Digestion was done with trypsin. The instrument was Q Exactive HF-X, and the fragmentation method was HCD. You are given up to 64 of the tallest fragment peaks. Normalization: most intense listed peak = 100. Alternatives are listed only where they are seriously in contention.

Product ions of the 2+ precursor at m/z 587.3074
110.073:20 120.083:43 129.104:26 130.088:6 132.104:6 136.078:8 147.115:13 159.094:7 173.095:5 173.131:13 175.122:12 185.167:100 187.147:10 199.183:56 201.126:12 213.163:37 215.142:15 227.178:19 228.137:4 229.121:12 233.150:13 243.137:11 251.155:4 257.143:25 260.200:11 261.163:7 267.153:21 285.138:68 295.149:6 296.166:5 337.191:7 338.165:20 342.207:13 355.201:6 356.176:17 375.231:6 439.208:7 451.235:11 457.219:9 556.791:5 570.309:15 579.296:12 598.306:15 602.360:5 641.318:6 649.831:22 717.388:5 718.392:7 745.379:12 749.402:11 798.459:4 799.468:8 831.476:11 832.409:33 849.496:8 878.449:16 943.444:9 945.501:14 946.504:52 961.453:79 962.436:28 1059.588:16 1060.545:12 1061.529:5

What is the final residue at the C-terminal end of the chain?
Arginine (R)

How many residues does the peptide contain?
Number of residues: 9.

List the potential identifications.
- LVESFFFER - almost certain, 99%

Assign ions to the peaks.
a2 = 185.167, y7 = 961.453, imm. F = 120.083, b2 = 213.163, y6 = 832.409, y4 = 598.306, b3 = 342.207, y1 = 175.122, y5 = 745.379, y3 = 451.235, y7-H2O = 943.444

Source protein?
Phosphoketolase family protein (KII88_08430, A0AB35G1H8, Leuconostoc gelidum), residues 719 to 727 (other genes whose proteins hold it: 1).

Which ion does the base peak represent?
The peak at m/z 185.167 comes from a2, that is, the first 2 residues (LV), charge 1+, minus CO.